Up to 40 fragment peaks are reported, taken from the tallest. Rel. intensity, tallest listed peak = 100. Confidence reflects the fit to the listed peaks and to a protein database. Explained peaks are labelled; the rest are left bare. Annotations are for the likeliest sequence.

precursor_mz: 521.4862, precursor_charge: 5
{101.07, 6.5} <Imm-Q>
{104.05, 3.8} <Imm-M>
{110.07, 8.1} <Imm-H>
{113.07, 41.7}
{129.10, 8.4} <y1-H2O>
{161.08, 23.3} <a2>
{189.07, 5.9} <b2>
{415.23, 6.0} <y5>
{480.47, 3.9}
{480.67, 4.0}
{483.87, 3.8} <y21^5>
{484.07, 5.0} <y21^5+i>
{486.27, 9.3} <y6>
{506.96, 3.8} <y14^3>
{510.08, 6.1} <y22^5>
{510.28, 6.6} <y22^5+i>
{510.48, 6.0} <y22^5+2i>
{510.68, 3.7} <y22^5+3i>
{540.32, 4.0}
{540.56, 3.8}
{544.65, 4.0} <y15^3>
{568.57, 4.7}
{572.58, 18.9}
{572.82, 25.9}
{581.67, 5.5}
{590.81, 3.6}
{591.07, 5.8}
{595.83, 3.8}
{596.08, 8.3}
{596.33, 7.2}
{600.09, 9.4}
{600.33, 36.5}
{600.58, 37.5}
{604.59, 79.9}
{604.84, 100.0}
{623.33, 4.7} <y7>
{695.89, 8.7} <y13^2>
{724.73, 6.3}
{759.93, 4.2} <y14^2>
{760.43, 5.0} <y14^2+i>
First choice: GMQERLEQLKQLREQIHAGGGPK, probable, 90%
Calculated mass: 2602.3762 Da
Precursor mass error: +7.1 ppm
Bonds covered: 8 of 22

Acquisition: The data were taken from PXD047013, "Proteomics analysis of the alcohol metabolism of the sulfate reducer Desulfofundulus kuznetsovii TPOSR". This sample is of Desulfofundulus sp. TPOSR origin. Cell pellets sonicated in Tris-HCl, reduced (DTT), denatured (urea), alkylated (acrylamide), protein aggregation capture on magnetic beads, trypsin digestion, C8 cleanup; nanoLC C18 50 min gradient, Orbitrap Exploris 480 MS/MS, label-free quantification. Sample details: strain: TPOSR (DSM 110707); genome: GCF_011393055.1; material: cells; treatment: methanol (20 mM) as electron donor; time: mid-exponential phase. Digested with trypsin. Fragmentation by HCD; spectra measured on Orbitrap Exploris 480.